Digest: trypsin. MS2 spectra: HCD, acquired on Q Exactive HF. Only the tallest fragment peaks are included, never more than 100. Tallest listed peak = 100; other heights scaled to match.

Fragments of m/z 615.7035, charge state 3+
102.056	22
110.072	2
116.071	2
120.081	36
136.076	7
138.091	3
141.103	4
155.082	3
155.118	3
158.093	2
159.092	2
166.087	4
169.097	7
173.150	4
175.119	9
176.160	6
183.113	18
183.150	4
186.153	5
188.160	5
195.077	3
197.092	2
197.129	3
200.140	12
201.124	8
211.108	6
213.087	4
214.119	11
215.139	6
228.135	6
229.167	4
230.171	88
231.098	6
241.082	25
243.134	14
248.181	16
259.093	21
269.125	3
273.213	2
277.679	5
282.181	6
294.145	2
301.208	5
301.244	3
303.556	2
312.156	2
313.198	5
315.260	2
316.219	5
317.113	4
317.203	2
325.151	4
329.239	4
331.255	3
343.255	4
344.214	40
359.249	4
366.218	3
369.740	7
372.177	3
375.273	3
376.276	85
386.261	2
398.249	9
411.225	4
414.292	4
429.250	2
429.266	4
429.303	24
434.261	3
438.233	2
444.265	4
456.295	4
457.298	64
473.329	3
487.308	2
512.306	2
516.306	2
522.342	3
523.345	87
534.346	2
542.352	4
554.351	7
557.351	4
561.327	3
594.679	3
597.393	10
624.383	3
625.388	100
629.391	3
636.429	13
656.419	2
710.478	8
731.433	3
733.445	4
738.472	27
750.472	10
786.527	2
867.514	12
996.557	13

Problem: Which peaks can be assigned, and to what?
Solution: 376.276 [y1], 523.345 [y2], 636.429 [y3], 750.472 [y4], 344.214 [b1], 457.298 [b2], 554.351 [b3], 625.388 [b4], 738.472 [b5], 867.514 [b6], 996.557 [b7], 359.249 [y1-NH3], 733.445 [y4-NH3], 316.219 [a1], 429.303 [a2], 597.393 [a4], 710.478 [a5], 141.103 [int. PA-CO], 169.097 [int. PA], 200.140 [int. NL-CO], 214.119 [int. VN], 215.139 [int. IE-CO], 228.135 [int. NL], 231.098 [int. EE-CO], 241.082 [int. EE-H2O], 243.134 [int. IE], 259.093 [int. EE], 282.181 [int. IPA], 372.177 [int. IEE], 411.225 [int. PAIE], 102.056 [imm E], 120.081 [imm F], 230.171 [intact tag]

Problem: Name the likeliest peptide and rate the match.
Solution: [TMT6plex]-NIPAIEEVNLFK[TMT6plex]
Posterior probability: 99%
Alternatives: nothing close

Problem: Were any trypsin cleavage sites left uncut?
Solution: Missed sites: 0.

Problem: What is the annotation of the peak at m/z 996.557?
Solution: For m/z 996.557, the assignment is b7: the first 7 residues (NIPAIEE), charge 1+.

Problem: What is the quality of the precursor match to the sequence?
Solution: Against the calculated m/z of 615.7011, the error is +4.0 ppm.